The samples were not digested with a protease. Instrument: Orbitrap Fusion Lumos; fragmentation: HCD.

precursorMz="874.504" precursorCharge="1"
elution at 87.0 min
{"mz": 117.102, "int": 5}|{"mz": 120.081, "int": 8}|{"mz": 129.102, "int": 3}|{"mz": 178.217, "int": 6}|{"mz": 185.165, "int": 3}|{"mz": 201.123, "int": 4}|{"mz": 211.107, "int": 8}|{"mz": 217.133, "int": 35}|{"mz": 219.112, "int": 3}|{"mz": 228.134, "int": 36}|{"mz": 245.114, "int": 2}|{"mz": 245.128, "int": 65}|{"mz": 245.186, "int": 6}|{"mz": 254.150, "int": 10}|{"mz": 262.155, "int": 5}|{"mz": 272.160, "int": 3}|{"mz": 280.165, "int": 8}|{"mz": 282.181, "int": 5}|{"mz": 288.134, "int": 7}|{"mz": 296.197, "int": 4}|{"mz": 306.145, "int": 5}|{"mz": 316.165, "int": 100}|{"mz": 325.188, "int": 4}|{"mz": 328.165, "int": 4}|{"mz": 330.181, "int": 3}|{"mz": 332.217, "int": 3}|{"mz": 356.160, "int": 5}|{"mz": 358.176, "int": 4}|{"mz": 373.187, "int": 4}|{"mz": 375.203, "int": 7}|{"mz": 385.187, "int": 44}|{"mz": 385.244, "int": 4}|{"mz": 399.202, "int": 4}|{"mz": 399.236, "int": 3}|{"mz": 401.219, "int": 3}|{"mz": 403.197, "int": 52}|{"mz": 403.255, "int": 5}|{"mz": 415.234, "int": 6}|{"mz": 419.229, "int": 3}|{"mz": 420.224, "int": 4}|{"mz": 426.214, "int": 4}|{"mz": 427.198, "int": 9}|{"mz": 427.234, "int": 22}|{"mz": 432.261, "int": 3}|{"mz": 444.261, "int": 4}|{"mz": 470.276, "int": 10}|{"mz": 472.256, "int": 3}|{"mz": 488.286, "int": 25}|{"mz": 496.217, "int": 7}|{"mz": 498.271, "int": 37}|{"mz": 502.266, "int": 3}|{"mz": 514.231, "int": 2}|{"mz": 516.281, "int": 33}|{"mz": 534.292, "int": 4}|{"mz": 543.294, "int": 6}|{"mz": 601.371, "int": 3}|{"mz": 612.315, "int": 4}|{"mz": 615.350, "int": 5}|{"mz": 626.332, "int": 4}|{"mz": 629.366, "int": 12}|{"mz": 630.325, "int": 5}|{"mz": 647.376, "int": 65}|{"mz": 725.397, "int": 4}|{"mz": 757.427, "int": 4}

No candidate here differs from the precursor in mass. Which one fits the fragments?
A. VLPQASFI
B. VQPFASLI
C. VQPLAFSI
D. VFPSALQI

B - VQPFASLI.

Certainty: 0.99
Marked peaks: 245.186 is y2 +LI, 332.217 is y3 +S, 403.255 is y4 +A, 647.376 is y6 +PF, 228.134 is b2 +VQ, 325.188 is b3 +P, 472.256 is b4 +F, 543.294 is b5 +A, 630.325 is b6 +S, 385.244 is y4-H2O, 629.366 is y6-H2O, 757.427 is y7-H2O, 612.315 is b6-H2O, 725.397 is b7-H2O, 444.261 is a4, 254.150 is int ASL-H2O, 272.160 is int ASL, 288.134 is int FAS-H2O, 306.145 is int FAS, 316.165 is int PFA, 373.187 is int QPF, 403.197 is int PFAS, 419.229 is int FASL, 516.281 is int PFASL, 120.081 is immonium F